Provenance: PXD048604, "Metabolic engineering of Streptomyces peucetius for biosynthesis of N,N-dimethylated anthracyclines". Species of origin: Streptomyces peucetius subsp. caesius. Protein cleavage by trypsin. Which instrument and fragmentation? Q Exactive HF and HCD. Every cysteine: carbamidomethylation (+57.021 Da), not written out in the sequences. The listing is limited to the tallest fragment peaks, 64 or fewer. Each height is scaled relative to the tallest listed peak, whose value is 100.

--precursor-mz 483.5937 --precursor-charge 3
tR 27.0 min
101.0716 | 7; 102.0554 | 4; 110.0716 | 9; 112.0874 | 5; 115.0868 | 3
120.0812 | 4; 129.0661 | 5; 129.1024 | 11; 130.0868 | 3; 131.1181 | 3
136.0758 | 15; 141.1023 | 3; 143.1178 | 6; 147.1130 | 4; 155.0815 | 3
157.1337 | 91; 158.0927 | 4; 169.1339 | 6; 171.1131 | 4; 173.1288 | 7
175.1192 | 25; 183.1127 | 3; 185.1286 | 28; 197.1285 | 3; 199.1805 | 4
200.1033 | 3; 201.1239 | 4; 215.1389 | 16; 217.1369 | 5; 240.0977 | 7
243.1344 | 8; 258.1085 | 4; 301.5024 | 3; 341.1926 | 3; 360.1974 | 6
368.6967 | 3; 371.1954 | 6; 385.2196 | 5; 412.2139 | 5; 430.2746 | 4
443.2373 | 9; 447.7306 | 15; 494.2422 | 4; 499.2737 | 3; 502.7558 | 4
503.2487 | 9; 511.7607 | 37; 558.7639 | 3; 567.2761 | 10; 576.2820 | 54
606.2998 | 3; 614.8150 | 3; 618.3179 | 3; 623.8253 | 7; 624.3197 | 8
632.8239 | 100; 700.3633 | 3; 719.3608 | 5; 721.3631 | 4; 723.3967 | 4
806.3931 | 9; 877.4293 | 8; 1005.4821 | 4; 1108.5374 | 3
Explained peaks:
101.07 → imm(Q)
102.06 → imm(E)
112.09 → imm(R-NH3)
136.08 → imm(Y)
157.13 → a2+
158.09 → y1-NH3+
175.12 → y1+
185.13 → b2+
200.10 → int. QA
215.14 → int. LE-CO
240.10 → int. EQ-H2O
243.13 → int. LE
258.11 → int. EQ
360.20 → y3+
368.70 → y6++
371.20 → int. LEQ
412.21 → y7++
447.73 → y8++
499.27 → y4-NH3+
502.76 → y9-H2O++
503.25 → y9-NH3++
511.76 → y9++
567.28 → y10-H2O++
576.28 → y10++
632.82 → y11++
719.36 → y6-NH3+
806.39 → y7-NH3+
877.43 → y8-NH3+
1005.48 → y9-NH3+
Assignment: AILEQASGYRGQR
Estimated probability: 99%
Not ruled out: n/a
Molecular formula: C61H101N21O20; Monoisotopic mass: 1447.7532 Da; Explained intensity: 76%; Bonds covered: 8 of 12; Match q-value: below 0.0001; Protein: Large ribosomal subunit protein bL20 (rplT, A0ABY6I2H7); Residues: 16-28; Organism: Streptomyces peucetius; Order not shown by the fragments: A1-I2, G8-R10, G11-Q12